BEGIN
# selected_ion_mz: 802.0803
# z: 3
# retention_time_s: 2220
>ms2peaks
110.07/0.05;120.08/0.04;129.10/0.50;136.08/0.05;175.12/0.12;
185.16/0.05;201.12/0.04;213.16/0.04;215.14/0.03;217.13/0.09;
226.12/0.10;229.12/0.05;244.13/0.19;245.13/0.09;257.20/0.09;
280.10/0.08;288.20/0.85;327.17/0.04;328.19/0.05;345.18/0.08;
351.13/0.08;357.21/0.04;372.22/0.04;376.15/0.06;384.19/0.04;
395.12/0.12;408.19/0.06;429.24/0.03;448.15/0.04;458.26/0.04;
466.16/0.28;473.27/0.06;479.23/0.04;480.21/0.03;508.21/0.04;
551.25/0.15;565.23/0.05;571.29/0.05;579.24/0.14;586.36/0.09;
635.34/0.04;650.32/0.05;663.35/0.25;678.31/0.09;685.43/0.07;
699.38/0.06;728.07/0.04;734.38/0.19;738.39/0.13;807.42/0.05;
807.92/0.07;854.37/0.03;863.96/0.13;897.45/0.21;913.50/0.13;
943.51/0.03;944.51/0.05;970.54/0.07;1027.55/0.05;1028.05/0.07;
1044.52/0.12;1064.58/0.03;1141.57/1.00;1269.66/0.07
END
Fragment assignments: 175.12 y1+, 288.20 y2+, 663.35 y5+, 734.38 y6+, 897.45 y7+, 1044.52 y8+, 1141.57 y9+, 571.29 y9++, 1269.66 y10+, 635.34 y10++, 699.38 y11++, 807.42 y13++, 863.96 y14++, 913.50 y15++, 1027.55 y17++, 728.07 y18+++, 351.13 b3+, 466.16 b4+, 579.24 b5+, 678.31 b6+, 448.15 b4-H2O+, 551.25 a5+, 650.32 a6+, 185.16 internal IV-CO, 201.12 internal DI-CO, 213.16 internal IV, 215.14 internal LT, 217.13 internal PF-CO, 229.12 internal DI, 244.13 internal KD, 245.13 internal PF, 257.20 internal KK, 280.10 internal C[Trioxidation]K, 327.17 internal TDK-H2O, 328.19 internal DIV, 345.18 internal TDK, 357.21 internal KDI, 372.22 internal DKK, 376.15 internal PYD, 395.12 internal C[Trioxidation]KD, 408.19 internal PFY, 429.24 internal VLTD, 458.26 internal LTDK, 473.27 internal TDKK, 479.23 internal PFYA, 508.21 internal C[Trioxidation]KDI, 120.08 imm F, 136.08 imm Y, 807.92 y13++ 13C, 1028.05 y17++ 13C
Best hit: AC[Trioxidation]KDIVLTDKKPFYAPYDIR - 0.80
Observed mass: 2403.219 Da

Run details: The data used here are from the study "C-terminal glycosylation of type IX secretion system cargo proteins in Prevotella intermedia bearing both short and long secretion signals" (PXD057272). Sample source (organism): Prevotella intermedia ATCC 25611 = DSM 20706. Sample conditions: strain: ATCC 25611; medium: brain-heart infusion and tryptic soy broth with hemin, vitamin K and cysteine; time: 24 h growth. enzyme=trypsin. What were the spectra measured on? Orbitrap Fusion Lumos.